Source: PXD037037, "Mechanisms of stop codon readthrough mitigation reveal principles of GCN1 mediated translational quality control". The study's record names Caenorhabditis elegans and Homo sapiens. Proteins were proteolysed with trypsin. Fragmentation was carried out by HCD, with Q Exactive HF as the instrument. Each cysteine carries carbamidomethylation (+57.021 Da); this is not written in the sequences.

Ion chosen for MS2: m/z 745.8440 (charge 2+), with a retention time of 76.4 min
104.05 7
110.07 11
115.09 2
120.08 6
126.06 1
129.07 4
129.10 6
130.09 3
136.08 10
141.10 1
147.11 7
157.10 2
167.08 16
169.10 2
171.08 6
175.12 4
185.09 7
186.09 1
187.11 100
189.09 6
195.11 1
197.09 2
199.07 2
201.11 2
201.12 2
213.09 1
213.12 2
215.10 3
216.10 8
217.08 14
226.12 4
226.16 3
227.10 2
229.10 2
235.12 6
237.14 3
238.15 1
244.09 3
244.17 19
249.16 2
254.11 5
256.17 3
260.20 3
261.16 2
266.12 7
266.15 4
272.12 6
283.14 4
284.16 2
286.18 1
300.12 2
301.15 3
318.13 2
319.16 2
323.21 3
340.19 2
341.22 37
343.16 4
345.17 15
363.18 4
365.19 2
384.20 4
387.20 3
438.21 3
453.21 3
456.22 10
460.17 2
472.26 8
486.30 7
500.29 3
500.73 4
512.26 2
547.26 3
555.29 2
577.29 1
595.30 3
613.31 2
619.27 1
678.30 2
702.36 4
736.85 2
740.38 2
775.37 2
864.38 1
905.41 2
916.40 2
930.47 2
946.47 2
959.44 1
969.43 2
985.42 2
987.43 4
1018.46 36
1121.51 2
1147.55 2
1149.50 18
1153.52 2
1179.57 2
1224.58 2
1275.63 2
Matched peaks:
217.08 → b2
110.07 → immonium H
456.22 → y4
189.09 → a2
120.08 → immonium F
702.36 → y6
301.15 → y3-H2O
438.21 → y4-H2O
930.47 → y8
555.29 → y5
300.12 → b3-H2O
199.07 → b2-H2O
318.13 → b3
319.16 → y3
Proposed peptide: TDTNEDIFVHQTA
ID confidence: good
Runners-up: none close
Elemental formula: C63H95N17O25
Precursor error: +3.3 ppm
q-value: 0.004
Source protein: CSD domain-containing protein (cey-1, O62213)
Taxon: Caenorhabditis elegans